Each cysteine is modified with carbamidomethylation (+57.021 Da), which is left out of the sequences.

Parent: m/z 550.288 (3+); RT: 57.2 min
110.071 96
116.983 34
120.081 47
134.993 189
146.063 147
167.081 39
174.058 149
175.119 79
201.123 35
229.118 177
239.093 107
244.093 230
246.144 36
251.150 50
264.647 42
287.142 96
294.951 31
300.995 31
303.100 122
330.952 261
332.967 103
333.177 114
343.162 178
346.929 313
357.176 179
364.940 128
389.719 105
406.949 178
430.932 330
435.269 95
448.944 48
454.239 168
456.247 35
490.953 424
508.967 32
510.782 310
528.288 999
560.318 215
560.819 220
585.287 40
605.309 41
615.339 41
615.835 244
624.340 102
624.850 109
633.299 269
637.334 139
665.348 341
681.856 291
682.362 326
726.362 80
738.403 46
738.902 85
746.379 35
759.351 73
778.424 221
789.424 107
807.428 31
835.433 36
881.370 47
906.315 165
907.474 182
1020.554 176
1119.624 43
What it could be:
1. [Acetyl]-MIDQVLELHPGAQR: confident
Modifications: acetylation on the N-terminus
Bonds covered: 10 of 13
Protein: Hexosaminidase D (HEXD, Q8WVB3)
Location: 129-142
Protein's organism: Homo sapiens
Observed mass: 1647.842 Da
Residues whose order the peaks leave open: P10-Q13
What each peak is: {"110.071": "H immonium", "146.063": "a1", "174.058": "b1", "175.119": "y1", "201.123": "internal-ID-CO", "229.118": "internal-ID", "244.093": "internal-DQ", "251.150": "internal-LH", "264.647": "y5²⁺", "287.142": "b2", "333.177": "y6²⁺", "343.162": "internal-DQV", "357.176": "internal-IDQ", "389.719": "y7²⁺", "454.239": "y8²⁺", "456.247": "internal-IDQV", "510.782": "y9²⁺", "528.288": "y5", "560.318": "y10²⁺", "560.819": "y10²⁺ isotope", "615.339": "y11-H2O²⁺", "615.835": "y11-NH3²⁺", "624.340": "y11²⁺", "665.348": "y6", "681.856": "y12²⁺", "682.362": "y12²⁺ isotope", "738.403": "y13²⁺", "778.424": "y7", "907.474": "y8", "1020.554": "y9", "1119.624": "y10"}

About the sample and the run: Species: Homo sapiens. The peptide ions were fragmented by HCD.